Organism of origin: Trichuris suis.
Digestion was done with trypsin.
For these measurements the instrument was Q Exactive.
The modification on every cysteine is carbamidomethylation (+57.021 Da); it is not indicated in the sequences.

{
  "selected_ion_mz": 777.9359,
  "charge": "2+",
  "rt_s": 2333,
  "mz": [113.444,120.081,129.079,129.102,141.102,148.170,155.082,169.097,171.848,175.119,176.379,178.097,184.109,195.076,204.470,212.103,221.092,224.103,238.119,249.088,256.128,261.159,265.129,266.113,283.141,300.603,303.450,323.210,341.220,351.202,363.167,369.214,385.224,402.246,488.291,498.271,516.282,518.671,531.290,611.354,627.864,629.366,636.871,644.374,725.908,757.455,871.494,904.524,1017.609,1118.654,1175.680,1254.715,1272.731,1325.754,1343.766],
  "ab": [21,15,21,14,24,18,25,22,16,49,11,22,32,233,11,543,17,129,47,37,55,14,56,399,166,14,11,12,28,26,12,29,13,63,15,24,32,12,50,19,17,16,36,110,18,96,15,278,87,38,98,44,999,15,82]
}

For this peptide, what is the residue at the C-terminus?
R, that is, arginine.

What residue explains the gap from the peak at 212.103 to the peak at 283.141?
Here the gap is 71.038, a match for alanine (A) with its residue mass of 71.037.

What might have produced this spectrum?
* NPAPGTIFLLENLR 0.99

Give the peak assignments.
120.081 F immonium, 141.102 int(PA-CO), 155.082 int(PG), 169.097 int(PA), 175.119 y1, 184.109 a2, 195.076 b2-NH3, 212.103 b2, 238.119 int(PGT-H2O), 256.128 int(PGT), 261.159 int(IF), 265.129 b3-H2O, 266.113 b3-NH3, 283.141 b3, 363.167 b4-NH3, 369.214 int(PGTI), 402.246 y3, 516.282 int(PGTIF), 531.290 y4, 627.864 y11-H2O++, 629.366 int(PGTIFL), 636.871 y11++, 644.374 y5, 757.455 y6, 904.524 y7, 1017.609 y8, 1118.654 y9, 1175.680 y10, 1254.715 y11-H2O, 1272.731 y11, 1325.754 y12-H2O, 1343.766 y12

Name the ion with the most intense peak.
m/z 1272.731: y11, the last 11 residues (PGTIFLLENLR), charge 1+.

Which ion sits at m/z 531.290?
For m/z 531.290, the assignment is y4: the last 4 residues (ENLR), charge 1+.

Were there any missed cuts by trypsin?
There are none.

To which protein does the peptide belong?
Phosphoglycerate kinase (M513_03055, A0A085MFD5), residues 108 to 121.